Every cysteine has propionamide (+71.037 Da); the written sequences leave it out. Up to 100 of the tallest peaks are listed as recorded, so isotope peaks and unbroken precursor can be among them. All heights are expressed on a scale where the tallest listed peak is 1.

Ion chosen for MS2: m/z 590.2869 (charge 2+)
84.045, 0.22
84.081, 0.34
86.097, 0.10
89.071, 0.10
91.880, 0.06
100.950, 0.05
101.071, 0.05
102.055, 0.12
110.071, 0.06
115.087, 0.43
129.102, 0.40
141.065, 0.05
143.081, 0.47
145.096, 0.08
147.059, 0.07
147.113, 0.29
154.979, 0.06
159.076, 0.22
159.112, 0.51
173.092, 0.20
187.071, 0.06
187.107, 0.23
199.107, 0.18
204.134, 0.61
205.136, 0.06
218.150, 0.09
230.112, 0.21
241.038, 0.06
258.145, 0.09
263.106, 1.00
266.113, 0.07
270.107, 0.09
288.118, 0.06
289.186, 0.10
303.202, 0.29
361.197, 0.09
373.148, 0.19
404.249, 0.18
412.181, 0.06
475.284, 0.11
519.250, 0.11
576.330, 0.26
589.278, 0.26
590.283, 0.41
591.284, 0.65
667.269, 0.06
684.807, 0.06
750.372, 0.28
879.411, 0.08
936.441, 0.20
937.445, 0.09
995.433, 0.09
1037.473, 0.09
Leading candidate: AATGECTATVGK (99%)
Modified residues: only the fixed ones
Calculated monoisotopic mass: 1178.5601 Da
Share of listed intensity explained: 62%
Bonds covered: 10 of 11
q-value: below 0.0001
Protein's organism: Homo sapiens
Observed mass: 1178.559 Da
Residues the ladder does not order: none
Fragment ions: y1 = 147.113; y2 = 204.134; y3 = 303.202; y4 = 404.249; y5 = 475.284; y6 = 576.330; y7 = 750.372; y8 = 879.411; y9 = 936.441; y10 = 1037.473; y10^2+ = 519.250; b2 = 143.081; y1-H2O = 129.102; y2-NH3 = 187.107; b5-H2O = 412.181; a2 = 115.087; precursor^2+ = 590.283; internal-TG-H2O = 141.065; internal-AT-CO = 145.096; internal-TG = 159.076; internal-AT = 173.092; internal-GE = 187.071; internal-ATG = 230.112; internal-TVG = 258.145; internal-TGE-H2O = 270.107; internal-TGE = 288.118; imm(E-H2O) = 84.045; imm(K-NH3) = 84.081; imm(E) = 102.055; y2 13C = 205.136; y9 13C = 937.445

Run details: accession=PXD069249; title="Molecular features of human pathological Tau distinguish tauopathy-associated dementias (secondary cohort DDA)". Taxonomy: Homo sapiens. Brain homogenised, sarkosyl-insoluble fraction isolated, FASP digestion with trypsin, C18 desalting; nanoLC (120 min gradient, C18) on Q Exactive, label-free DDA with HCD. Digest: trypsin. Precursors were fragmented using HCD; instrument: Q Exactive HF.